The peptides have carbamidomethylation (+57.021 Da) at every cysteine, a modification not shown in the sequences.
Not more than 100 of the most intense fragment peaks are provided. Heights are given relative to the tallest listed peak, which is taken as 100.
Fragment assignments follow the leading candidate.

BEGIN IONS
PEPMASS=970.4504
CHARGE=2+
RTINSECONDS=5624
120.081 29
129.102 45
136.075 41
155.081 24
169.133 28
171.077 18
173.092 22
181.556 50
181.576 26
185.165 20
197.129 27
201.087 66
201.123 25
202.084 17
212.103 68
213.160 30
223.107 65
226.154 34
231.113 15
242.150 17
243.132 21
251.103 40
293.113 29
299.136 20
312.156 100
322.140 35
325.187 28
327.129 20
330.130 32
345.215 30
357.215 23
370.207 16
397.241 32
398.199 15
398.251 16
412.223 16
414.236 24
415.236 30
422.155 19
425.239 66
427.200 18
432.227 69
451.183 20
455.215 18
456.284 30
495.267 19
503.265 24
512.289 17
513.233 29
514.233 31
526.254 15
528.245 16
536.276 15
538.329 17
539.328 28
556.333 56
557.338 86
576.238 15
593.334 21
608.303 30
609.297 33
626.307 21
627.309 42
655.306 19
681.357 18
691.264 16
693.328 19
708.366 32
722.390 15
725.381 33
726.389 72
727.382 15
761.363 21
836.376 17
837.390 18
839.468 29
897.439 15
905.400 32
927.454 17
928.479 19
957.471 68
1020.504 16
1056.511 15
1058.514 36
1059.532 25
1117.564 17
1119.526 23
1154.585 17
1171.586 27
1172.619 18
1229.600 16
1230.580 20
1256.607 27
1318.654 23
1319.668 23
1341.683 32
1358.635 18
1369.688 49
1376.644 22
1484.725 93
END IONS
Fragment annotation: 223.107 is y2 | 576.238 is y5 | 691.264 is y6 | 905.400 is y8 | 1119.526 is y10 | 1376.644 is y12 | 251.103 is b2 | 322.140 is b3 | 451.183 is b4 | 1229.600 is y11-H2O | 1230.580 is y11-NH3 | 1358.635 is y12-H2O | 120.081 is immonium F | 136.075 is immonium Y
Top hit: SYAEIEQTITLDHSEGF
Probability correct: 90%
Modifications: none
Calculated monoisotopic mass: 1938.8847 Da
Error: +0.8 ppm
Share of listed intensity explained: 13%
Source protein: Ankyrin-2 (ANK2, Q01484)
Protein positions: 3663-3679
Protein's organism: Homo sapiens
Residues whose order the peaks leave open: S1-Y2, E6-Q7, T8-I9, T10-L11, H13-E15, G16-F17

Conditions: The biological source of the sample is Homo sapiens. Cleaved with chymotrypsin. Acquired on Orbitrap Eclipse with HCD.